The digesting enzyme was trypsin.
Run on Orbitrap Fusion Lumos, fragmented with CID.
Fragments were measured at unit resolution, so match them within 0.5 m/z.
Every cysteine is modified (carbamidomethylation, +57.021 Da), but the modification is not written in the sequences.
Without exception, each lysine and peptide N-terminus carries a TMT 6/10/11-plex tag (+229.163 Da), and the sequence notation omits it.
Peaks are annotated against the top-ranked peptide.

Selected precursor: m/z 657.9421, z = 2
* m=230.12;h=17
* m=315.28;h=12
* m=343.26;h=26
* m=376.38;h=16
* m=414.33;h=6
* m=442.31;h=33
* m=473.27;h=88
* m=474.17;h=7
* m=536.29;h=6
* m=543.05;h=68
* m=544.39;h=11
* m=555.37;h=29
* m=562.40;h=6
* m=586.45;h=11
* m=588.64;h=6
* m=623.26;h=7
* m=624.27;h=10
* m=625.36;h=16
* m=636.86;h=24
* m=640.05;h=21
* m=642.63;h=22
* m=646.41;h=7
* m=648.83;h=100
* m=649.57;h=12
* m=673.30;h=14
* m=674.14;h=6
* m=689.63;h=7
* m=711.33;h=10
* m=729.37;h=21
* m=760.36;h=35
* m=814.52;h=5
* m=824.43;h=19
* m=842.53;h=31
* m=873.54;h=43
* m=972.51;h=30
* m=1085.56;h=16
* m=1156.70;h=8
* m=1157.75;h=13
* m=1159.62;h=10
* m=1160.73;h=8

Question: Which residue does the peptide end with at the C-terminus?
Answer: Lysine, K.

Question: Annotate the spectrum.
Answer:
376.38 → y1 +K
473.27 → y2 +P
586.45 → y3 +L
673.30 → y4 +S
760.36 → y5 +S
873.54 → y6 +L
972.51 → y7 +V
343.26 → b1 +L
442.31 → b2 +V
555.37 → b3 +L
642.63 → b4 +S
729.37 → b5 +S
842.53 → b6 +L
624.27 → b4-H2O
711.33 → b5-H2O
824.43 → b6-H2O
315.28 → a1
414.33 → a2
814.52 → a6
648.83 → p-H2O++
474.17 → y2 iso1
674.14 → y4 iso1

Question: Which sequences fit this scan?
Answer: LVLSSLPK
Estimated confidence: 99%
Next best: -